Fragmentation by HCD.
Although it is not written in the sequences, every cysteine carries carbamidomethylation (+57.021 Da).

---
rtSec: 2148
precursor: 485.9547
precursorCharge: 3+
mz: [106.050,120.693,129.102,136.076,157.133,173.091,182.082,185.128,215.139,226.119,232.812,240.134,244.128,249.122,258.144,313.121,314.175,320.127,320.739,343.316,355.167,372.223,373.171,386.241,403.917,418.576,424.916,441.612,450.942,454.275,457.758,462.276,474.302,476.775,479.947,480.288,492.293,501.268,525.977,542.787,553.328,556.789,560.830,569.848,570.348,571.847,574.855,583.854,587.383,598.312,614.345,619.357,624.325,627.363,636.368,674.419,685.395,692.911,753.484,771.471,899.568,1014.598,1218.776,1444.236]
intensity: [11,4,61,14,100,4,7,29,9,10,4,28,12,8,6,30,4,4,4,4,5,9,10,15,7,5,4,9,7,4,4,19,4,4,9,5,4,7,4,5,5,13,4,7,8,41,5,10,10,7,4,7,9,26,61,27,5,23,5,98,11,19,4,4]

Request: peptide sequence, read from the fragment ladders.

The precursor ion at m/z 485.9547 carries charge 3+, so its neutral mass is 1454.842 Da.

y ladder as read from the C-terminus, with water plus a proton (19.018) as the base:
y1 106.050: +87.032 = S
y? 474.302: +368.252 = a gap, not read here
y? 587.383: +113.081 = L/I
y? 674.419: +87.036 = S
y? 771.471: +97.052 = P
y? 899.568: +128.097 = K
y? 1014.598: +115.030 = D
Going from the last y ion to the whole peptide (MH+): 441.25 = a gap, not read here

Reading from the N-terminal end, the b series starts at a proton (1.007):
b2 185.128: +184.121 = a gap that may be A + L/I (this step gives no order)
b3 314.175: +129.047 = E
b? 685.395: +371.220 = a gap, not read here

Across the two ladders, b 314.175 to the complement of y 1014.598: 128.08 = K

These singly charged ions give only part of the sequence: [gap 184.121]EKDKPSL[gap 368.252]S. I and L are not distinguished.

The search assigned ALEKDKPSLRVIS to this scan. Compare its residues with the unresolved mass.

Gap 184.121 -> AL (184.121)
Gap 368.252 -> RVI (368.254)
The whole peptide comes to 1454.846 Da, against 1454.842 measured.

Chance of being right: 99%
Annotated peaks:
m/z 157.133: a2
m/z 771.471: y7
m/z 636.368: y11++
m/z 571.847: y10++
m/z 185.128: b2
m/z 240.134: int(EK-H2O)
m/z 674.419: y6
m/z 627.363: y11-H2O++
m/z 692.911: y12++
m/z 1014.598: y9
m/z 462.276: y12+++
m/z 386.241: y7++
m/z 244.128: int(KD)
m/z 899.568: y8
m/z 106.050: y1
m/z 373.171: int(EKD)
m/z 587.383: y5
m/z 372.223: int(KDK)
m/z 479.947: p-H2O+++
m/z 619.357: b11++
m/z 501.268: int(EKDK)
m/z 258.144: int(EK)
m/z 685.395: b6
m/z 480.288: p-NH3+++
m/z 454.275: int(PSLR)
m/z 474.302: y4
m/z 560.830: b10-H2O++
m/z 314.175: b3